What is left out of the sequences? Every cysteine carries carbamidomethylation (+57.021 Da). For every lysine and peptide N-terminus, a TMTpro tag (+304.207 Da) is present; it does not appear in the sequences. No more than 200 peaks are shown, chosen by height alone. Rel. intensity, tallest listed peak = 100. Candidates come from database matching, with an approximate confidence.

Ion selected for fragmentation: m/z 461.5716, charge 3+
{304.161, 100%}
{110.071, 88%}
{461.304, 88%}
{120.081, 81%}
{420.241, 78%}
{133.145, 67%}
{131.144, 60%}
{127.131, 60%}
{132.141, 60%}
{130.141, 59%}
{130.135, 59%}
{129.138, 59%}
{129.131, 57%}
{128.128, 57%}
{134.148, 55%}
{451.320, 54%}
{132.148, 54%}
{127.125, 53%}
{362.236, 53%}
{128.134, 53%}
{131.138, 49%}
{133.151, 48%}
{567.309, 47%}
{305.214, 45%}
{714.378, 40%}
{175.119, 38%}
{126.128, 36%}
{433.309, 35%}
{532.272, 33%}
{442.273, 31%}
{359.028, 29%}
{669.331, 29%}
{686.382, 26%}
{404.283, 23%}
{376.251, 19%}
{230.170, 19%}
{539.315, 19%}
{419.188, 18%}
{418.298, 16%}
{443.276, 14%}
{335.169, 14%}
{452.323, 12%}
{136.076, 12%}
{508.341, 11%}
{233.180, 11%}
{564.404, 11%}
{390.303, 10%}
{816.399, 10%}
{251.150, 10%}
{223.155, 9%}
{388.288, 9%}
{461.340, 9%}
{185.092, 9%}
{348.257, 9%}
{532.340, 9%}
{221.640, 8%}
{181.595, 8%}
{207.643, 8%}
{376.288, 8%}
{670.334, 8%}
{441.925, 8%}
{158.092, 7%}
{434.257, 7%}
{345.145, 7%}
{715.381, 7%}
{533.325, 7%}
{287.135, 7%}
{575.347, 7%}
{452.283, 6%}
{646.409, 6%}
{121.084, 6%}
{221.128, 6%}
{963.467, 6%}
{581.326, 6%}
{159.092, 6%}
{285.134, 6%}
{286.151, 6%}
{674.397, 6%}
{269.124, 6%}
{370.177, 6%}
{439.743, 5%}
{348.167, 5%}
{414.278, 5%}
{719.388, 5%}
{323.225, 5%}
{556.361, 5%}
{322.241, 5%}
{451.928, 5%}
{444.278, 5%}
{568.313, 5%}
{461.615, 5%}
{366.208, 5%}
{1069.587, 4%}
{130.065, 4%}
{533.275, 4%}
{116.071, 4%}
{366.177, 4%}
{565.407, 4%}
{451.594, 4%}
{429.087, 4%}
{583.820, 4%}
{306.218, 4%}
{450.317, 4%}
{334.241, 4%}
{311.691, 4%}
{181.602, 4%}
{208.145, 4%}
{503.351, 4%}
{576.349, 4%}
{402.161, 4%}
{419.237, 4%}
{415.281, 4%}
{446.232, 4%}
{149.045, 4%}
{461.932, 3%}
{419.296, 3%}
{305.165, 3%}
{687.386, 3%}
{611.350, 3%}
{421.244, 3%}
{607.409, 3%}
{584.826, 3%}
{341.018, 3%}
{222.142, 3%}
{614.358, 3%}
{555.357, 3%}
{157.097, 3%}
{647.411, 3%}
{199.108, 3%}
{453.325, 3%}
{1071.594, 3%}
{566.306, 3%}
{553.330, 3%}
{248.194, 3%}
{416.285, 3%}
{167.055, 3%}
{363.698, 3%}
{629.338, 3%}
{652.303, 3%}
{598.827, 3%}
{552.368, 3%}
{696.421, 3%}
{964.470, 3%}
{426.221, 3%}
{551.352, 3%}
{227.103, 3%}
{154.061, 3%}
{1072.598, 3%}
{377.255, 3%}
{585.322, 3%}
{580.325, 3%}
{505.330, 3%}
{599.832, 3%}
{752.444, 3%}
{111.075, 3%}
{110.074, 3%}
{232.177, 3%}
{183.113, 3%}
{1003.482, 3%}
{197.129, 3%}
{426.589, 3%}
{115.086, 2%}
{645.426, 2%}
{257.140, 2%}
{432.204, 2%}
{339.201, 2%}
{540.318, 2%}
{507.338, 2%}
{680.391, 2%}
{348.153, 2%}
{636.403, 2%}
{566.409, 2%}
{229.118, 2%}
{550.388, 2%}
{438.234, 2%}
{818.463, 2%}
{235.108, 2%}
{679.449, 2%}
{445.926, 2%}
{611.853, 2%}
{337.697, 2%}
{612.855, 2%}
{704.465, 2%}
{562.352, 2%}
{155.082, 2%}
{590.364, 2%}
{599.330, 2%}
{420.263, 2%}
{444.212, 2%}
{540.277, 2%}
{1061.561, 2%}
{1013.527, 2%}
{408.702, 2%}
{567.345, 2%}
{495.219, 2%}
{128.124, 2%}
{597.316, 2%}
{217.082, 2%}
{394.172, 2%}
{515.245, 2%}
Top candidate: DFFHLDER (prob. 0.99)
Modifications: only the fixed ones; Formula: C57[13C]7H92N14[15N]2O18; Calculated monoisotopic mass: 1381.6951 Da; Precursor mass error: -1.5 ppm; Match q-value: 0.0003; Protein match: Alpha-2-antiplasmin (Serpinf2, Q61247); Protein's organism: Mus musculus; Order not fixed by the main ion series: none
Fragment annotation: 175.119 = y1 +R, 304.161 = y2 +E, 419.188 = y3 +D, 532.272 = y4 +L, 669.331 = y5 +H, 335.169 = y5++, 816.399 = y6 +F, 408.702 = y6++, 963.467 = y7 +F, 420.241 = b1 +D, 567.309 = b2 +F, 714.378 = b3 +F, 426.221 = b4++ +H, 540.277 = b6++ +LD, 158.092 = y1-NH3, 286.151 = y2-H2O, 287.135 = y2-NH3, 402.161 = y3-NH3, 515.245 = y4-NH3, 652.303 = y5-NH3, 539.315 = a2, 686.382 = a3, 223.155 = int. HL-CO, 229.118 = int. LD, 251.150 = int. HL, 257.140 = int. FH-CO, 285.134 = int. FH, 366.177 = int. HLD, 432.204 = int. FFH, 495.219 = int. HLDE, 110.071 = imm H, 120.081 = imm F, 305.214 = whole tag, 126.128 = tag reporter, 127.125 = tag reporter, 127.131 = tag reporter, 128.124 = tag reporter, 128.128 = tag reporter, 128.134 = tag reporter, 129.131 = tag reporter, 129.138 = tag reporter, 130.135 = tag reporter, 130.141 = tag reporter, 131.138 = tag reporter, 131.144 = tag reporter, 132.141 = tag reporter, 132.148 = tag reporter, 133.145 = tag reporter, 133.151 = tag reporter, 134.148 = tag reporter, 111.075 = imm H isotope, 121.084 = imm F isotope, 305.165 = y2 isotope, 306.218 = whole tag isotope, 421.244 = b1 isotope, 533.275 = y4 isotope, 540.318 = a2 isotope, 568.313 = b2 isotope, 670.334 = y5 isotope, 687.386 = a3 isotope, 715.381 = b3 isotope, 964.470 = y7 isotope

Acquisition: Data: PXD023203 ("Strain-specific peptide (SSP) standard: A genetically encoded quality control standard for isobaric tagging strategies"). The biological material was derived from Mus musculus. Mouse liver proteins digested with trypsin, peptides labelled with TMTpro 16-plex, pooled 1:1 across channels, C18 SPE; Orbitrap Eclipse LC-MS with hrMS2, SPS-MS3 or RTS-MS3 acquisition, with or without FAIMS. Digest: trypsin. The fragmentation method was HCD, and the measurements were made on Orbitrap Eclipse.